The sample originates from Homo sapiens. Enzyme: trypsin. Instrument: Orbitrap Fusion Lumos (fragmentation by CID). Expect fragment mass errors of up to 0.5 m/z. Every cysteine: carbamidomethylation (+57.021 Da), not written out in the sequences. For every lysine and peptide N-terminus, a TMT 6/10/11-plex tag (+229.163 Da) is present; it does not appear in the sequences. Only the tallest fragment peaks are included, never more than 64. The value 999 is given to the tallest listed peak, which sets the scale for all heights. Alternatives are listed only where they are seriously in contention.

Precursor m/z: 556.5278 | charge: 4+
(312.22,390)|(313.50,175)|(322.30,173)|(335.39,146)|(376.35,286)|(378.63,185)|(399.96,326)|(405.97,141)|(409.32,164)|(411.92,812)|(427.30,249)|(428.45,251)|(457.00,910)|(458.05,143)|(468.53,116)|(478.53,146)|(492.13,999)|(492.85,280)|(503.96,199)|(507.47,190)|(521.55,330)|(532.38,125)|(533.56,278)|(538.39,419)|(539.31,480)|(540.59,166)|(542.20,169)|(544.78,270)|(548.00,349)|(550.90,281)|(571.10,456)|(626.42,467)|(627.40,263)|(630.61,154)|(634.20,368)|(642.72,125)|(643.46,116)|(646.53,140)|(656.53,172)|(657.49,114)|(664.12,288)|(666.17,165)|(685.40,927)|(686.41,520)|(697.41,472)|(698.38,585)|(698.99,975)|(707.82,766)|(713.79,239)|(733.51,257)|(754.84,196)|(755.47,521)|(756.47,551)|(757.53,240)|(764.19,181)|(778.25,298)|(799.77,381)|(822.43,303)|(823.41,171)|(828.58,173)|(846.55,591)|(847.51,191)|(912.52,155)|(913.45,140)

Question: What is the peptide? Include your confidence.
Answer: NSTHEGWVWSLAAQDHR
ID confidence: 99%

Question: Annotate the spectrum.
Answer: y(2) (312.22), b(4)++ (335.39), b(5)++ (399.96), y(7)++ (405.97), y(3) (427.30), b(6)++ (428.45), y(11)+++ (457.00), b(7)++ (521.55), b(3) (532.38), b(8)++ (571.10), y(5) (626.42), b(9)++ (664.12), y(6) (697.41), b(10)++ (707.82), y(12)++ (713.79), b(11)++ (764.19), y(13)++ (778.25), b(12)++ (799.77), y(14)++ (846.55)